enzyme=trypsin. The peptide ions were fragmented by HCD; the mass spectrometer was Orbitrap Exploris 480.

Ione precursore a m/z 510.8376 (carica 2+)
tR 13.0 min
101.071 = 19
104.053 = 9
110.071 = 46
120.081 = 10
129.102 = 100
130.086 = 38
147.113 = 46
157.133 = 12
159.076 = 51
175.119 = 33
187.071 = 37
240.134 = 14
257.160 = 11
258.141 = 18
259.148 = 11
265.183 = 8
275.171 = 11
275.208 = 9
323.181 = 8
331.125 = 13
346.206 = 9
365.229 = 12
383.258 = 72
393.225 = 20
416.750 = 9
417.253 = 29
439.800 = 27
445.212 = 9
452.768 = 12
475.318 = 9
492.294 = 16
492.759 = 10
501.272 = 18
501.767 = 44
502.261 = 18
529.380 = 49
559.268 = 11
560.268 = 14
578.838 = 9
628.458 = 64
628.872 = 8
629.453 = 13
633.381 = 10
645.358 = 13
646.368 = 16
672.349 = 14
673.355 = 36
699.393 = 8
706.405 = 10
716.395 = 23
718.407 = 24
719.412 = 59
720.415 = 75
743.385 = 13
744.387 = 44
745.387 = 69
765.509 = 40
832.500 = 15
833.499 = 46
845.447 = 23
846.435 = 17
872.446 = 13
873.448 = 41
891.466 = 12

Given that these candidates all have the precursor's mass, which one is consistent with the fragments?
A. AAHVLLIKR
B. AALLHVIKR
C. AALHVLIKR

AALHVLIKR, listed as C. Matched b and y ions stand at 5 for A, 5 for B and 9 for C.

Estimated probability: 99%
Explained peaks:
110.071	imm H
175.119	y1
365.229	a4
383.258	y6^2
393.225	b4
439.800	y7^2
475.318	y8^2
492.294	b5
529.380	y4
628.458	y5
765.509	y6